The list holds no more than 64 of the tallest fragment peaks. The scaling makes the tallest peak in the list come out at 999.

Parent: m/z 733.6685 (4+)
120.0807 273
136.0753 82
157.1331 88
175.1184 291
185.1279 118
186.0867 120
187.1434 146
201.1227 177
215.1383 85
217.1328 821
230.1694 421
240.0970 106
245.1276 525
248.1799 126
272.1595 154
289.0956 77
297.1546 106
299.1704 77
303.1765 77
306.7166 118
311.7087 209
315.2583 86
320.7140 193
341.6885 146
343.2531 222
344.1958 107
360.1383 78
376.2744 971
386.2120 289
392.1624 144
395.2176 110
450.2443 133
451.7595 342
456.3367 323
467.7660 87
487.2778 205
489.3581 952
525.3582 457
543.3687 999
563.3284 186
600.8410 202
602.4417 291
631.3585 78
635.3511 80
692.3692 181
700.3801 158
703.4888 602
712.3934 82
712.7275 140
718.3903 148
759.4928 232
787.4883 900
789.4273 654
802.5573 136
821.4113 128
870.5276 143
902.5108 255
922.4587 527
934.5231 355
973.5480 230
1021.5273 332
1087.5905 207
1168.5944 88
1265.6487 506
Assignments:
- y(1) +K(+229.16), 376.2744
- y(2) +L, 489.3581
- y(3) +L, 602.4417
- y(4) +T, 703.4888
- y(5) +V, 802.5573
- b(4), 631.3585
- b(5) +S, 718.3903
- b(6) +A, 789.4273
- b(7) +L, 902.5108
- b(8) +A, 973.5480
- b(9) +N, 1087.5905
- b(5)-H2O, 700.3801
- internal-SAL, 272.1595
- internal-GC(+57.02)A, 289.0956
- internal-LAN, 299.1704
- intact tag, 230.1694
Suggested sequence: (+229.16)-VNTSSALANISLALEQGC(+57.02)AVTLLK(+229.16) (fairly high, 90%)
Mods: a TMT 6/10/11-plex tag on the N-terminus, carbamidomethylation on C18 and a TMT 6/10/11-plex tag on K24; Formula: C122[13C]8H225N31[15N]2O40S; Precursor mass error: -2.3 ppm; Measured neutral mass: 2930.645 Da

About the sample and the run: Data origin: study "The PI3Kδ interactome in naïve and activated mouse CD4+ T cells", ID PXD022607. The analysed material came from Mus musculus. Recorded for this sample: material: CD4+ T cell blasts; extract: streptavidin affinity purification; mixed: p110δ-AviTag vs control pull-down, unstimulated vs TCR-stimulated. enzyme=trypsin. Data were collected with HCD fragmentation on Q Exactive Plus.